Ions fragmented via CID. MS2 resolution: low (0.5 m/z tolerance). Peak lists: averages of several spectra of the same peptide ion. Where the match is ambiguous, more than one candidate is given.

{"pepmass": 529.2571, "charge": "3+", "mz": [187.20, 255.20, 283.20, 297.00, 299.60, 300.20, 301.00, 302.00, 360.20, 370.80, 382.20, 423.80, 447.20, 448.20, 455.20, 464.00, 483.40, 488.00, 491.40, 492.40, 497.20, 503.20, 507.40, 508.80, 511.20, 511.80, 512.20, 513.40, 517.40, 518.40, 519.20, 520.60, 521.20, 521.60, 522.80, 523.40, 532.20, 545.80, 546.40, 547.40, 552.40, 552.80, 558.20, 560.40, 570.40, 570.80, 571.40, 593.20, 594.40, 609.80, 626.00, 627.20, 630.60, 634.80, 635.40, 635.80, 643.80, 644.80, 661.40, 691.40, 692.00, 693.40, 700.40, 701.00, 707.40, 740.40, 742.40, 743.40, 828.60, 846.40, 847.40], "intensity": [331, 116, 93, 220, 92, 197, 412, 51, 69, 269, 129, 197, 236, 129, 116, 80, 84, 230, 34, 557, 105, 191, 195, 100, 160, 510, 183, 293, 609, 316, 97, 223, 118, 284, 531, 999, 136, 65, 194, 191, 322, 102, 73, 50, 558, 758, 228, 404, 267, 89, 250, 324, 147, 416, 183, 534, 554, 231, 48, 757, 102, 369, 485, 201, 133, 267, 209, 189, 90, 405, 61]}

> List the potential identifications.
DALFVDGQFTMDVK
Assignment confidence: high, 99%

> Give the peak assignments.
mz,ion
187.20,b2
300.20,b3
423.80,b8^2
447.20,b4
492.40,y4
497.20,b9^2
523.40,precursor-18^3
546.40,b5
570.40,y10^2
593.20,y5
643.80,y11^2
661.40,b6
700.40,y12^2
740.40,y6
846.40,b8
847.40,b8+i

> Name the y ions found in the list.
y4, y5, y6, y10, y11 and y12.

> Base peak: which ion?
m/z: 523.40 | Ion: precursor-18^3 | Description: the whole peptide after loss of water